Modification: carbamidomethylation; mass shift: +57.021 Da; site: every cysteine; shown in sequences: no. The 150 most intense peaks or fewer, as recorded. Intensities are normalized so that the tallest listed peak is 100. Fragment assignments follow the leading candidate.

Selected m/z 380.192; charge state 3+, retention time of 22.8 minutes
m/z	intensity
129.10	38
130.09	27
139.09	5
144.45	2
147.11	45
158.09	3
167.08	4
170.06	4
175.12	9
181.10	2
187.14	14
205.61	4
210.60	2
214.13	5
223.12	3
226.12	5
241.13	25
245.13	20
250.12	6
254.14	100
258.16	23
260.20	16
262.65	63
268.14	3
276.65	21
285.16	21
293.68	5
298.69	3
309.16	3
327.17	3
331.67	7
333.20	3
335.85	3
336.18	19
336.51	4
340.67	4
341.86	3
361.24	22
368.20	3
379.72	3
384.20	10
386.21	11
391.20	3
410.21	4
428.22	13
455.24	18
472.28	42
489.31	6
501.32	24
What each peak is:
y_1+ +K	147.11
y_2+ +L	260.20
y_3+ +T	361.24
y_4+ +Q	489.31
y_5++ +P	293.68
b_2+ +TR	258.16
b_3+ +Q	386.21
y_1-H2O+	129.10
y_1-NH3+	130.09
y_4-NH3+	472.28
b_2-NH3+	241.13
b_3-H2O+	368.20
b_4-H3PO4+	455.24
b_5-H3PO4++	276.65
b_6-H3PO4++	340.67
b_7-H3PO4++	391.20
Sequence: TRQS[+79.9663]PQTLK (0.99)
Monoisotopic mass: 1137.5543 Da; Protein: Serine/threonine-protein kinase VRK3 (VRK3, Q8IV63)

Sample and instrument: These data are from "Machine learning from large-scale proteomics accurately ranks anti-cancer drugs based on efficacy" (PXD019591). Species of origin: Homo sapiens. The sample: material: cancer cell line. Digestion of the proteins employed trypsin. The instrument was Q Exactive Plus.